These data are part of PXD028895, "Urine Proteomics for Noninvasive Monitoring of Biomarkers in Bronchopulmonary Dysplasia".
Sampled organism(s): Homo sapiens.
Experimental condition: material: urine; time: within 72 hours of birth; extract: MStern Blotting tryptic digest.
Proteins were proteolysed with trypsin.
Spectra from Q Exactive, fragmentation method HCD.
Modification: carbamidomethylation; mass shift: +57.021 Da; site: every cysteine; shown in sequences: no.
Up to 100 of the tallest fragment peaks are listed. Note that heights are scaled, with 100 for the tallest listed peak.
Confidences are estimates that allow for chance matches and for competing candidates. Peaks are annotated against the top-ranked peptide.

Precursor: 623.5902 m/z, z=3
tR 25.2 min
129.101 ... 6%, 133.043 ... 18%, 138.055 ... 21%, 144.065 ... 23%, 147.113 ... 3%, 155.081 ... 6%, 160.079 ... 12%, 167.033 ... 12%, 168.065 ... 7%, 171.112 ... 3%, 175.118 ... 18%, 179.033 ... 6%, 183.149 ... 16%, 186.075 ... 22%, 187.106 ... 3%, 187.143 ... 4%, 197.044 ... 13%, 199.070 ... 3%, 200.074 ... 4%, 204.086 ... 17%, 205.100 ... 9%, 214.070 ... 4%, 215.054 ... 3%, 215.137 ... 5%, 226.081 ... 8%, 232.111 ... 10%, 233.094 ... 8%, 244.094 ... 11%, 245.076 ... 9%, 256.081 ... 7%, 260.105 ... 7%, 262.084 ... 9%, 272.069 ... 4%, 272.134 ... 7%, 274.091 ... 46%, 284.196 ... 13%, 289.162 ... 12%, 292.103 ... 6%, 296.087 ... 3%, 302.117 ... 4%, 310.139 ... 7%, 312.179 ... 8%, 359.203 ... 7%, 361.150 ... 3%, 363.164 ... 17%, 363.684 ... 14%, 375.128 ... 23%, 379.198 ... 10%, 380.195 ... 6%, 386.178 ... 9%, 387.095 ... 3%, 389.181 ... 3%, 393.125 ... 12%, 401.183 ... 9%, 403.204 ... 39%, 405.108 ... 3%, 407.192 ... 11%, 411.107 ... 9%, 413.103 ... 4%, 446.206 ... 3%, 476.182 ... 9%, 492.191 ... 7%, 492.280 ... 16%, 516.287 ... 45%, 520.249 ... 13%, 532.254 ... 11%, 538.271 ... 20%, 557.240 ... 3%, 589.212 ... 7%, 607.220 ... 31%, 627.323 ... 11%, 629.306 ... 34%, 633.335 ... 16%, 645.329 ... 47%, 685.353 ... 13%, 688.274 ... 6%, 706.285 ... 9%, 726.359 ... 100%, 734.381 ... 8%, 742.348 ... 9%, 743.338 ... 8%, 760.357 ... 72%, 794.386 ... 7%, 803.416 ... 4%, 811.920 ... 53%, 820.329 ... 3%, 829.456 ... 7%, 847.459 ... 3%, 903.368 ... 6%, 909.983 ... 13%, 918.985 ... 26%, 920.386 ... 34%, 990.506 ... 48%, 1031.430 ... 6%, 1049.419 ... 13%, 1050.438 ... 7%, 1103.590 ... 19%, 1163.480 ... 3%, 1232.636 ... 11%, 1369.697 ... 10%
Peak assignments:
- 175.118: y(1)
- 289.162: y(2)
- 403.204: y(3)
- 516.287: y(4)
- 645.329: y(5)
- 760.357: y(6)
- 920.386: y(7)
- 1049.419: y(8)
- 1163.480: y(9)
- 233.094: b(2)
- 393.125: b(3)
- 492.191: b(4)
- 607.220: b(5)
- 706.285: b(6)
- 820.329: b(7)
- 272.134: y(2)-NH3
- 386.178: y(3)-NH3
- 627.323: y(5)-H2O
- 742.348: y(6)-H2O
- 589.212: b(5)-H2O
- 688.274: b(6)-H2O
- 205.100: a(2)
- 361.150: int TCV
- 387.095: int ECD-H2O
- 405.108: int ECD
- 476.182: int TCVD
- 133.043: Imm-C(cam)
ID: MTCVDVNECDELNNR, confident, 99%
Mods: only the fixed ones; Monoisotopic mass: 1867.7499 Da; Matched intensity: 33%; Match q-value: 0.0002; Observed mass: 1867.749 Da; Order taken from the database: M1-T2